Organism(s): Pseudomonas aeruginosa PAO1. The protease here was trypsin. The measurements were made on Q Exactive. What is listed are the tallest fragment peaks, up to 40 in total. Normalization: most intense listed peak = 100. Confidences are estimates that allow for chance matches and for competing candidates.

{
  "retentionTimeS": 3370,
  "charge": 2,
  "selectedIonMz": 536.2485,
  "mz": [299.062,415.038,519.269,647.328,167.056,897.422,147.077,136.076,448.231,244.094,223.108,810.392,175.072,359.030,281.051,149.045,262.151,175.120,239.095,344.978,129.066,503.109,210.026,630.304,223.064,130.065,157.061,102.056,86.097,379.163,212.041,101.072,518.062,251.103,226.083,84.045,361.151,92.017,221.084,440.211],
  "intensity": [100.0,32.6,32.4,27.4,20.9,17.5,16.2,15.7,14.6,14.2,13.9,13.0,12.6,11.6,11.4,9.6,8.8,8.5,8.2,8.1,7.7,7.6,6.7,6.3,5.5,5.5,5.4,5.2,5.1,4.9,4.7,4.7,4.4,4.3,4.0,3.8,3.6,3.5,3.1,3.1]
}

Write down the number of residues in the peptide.
A total of 9 residues.

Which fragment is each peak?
[(175.120, "y1 +R"), (262.151, "y2 +S"), (448.231, "y3 +W"), (519.269, "y4 +A"), (647.328, "y5 +Q"), (810.392, "y6 +Y"), (897.422, "y7 +S"), (175.072, "b2 +SS"), (630.304, "y5-NH3"), (440.211, "y7-H2O 2+"), (157.061, "b2-H2O"), (244.094, "b3-H2O"), (147.077, "a2"), (361.151, "int(SYQ-H2O)"), (379.163, "int(SYQ)"), (84.045, "immonium Q-NH3"), (101.072, "immonium Q"), (136.076, "immonium Y")]

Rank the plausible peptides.
  SSSYQAWSR: almost certain

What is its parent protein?
Probable non-ribosomal peptide synthetase (PA2402, Q9I179), residues 1252 to 1260.

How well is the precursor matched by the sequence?
m/z (calc) = 536.2463; error = +4.0 ppm.